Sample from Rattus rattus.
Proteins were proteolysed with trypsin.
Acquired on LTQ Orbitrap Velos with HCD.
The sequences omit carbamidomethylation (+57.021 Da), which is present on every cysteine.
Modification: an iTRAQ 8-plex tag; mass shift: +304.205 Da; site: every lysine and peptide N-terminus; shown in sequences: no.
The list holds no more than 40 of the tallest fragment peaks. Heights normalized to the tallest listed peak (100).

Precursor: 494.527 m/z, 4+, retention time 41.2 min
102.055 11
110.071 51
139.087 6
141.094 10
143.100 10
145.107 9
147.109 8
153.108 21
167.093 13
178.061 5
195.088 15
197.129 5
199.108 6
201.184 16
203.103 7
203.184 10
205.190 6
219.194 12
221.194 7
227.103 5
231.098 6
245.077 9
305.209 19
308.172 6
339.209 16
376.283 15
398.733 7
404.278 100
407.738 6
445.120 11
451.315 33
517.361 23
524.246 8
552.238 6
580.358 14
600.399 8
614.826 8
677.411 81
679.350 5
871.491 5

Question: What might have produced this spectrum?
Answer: VLTEDELGHPEK (prob. 99%)

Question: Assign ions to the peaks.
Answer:
imm E 102.055
imm H 110.071
GH-CO internal 167.093
GH internal 195.088
PE-CO internal 199.108
TE-CO internal 203.103
PE internal 227.103
TE internal 231.098
ED internal 245.077
tag ion 305.209
LGH internal 308.172
y3++ 339.209
a1 376.283
y4-H2O++ 398.733
b1 404.278
y4++ 407.738
y1 451.315
b2 517.361
y2 580.358
b3-H2O 600.399
y8++ 614.826
y3 677.411
y9++ 679.350
y5 871.491

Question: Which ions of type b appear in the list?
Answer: b1 and b2.